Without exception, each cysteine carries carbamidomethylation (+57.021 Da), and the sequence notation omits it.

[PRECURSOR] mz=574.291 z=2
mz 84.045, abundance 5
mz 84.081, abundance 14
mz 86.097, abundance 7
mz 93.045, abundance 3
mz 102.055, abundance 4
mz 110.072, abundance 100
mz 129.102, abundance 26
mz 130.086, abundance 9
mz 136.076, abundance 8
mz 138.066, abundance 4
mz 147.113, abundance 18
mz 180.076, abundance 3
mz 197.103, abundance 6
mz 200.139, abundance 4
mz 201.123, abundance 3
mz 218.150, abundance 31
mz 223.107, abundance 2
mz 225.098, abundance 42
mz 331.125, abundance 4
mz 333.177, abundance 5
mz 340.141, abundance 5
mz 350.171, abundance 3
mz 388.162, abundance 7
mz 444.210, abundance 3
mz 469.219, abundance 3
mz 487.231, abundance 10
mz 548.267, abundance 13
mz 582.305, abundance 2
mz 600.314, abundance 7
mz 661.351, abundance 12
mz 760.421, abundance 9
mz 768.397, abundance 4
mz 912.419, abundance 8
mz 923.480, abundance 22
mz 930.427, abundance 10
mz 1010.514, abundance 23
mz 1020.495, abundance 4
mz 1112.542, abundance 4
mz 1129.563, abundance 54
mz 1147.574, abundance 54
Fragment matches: 110.072 (immonium H); 1147.574 (parent); 225.098 (b2); 218.150 (y2); 129.102 (y1-H2O); 1010.514 (y9); 923.480 (y8); 147.113 (y1); 84.081 (immonium K-NH3); 548.267 (y5); 661.351 (y6); 487.231 (b4); 930.427 (b8); 130.086 (y1-NH3); 760.421 (y7); 136.076 (immonium Y); 912.419 (b8-H2O); 600.314 (b5); 388.162 (b3); 86.097 (immonium L/I); 197.103 (a2); 84.045 (immonium Q-NH3); 333.177 (y3); 331.125 (internal SQD); 200.139 (y2-H2O); 350.171 (internal SYV); 444.210 (y4-NH3); 201.123 (y2-NH3); 469.219 (b4-H2O); 582.305 (b5-H2O)
Proposed sequence: HSYVISQDAK
Probability: 0.99
Intensity explained: 84%; Cleavages seen: 8 of 9; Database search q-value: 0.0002; Protein match: VWFA domain-containing protein (NEMVEDRAFT_v1g198216, A7RJX9); Protein positions: 215-224

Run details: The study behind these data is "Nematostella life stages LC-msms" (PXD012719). The sample comes from Nematostella vectensis. For digestion, trypsin was used. Spectra from Q Exactive. Multiply charged fragments may be listed at their singly charged m/z, since the data were charge-deconvoluted.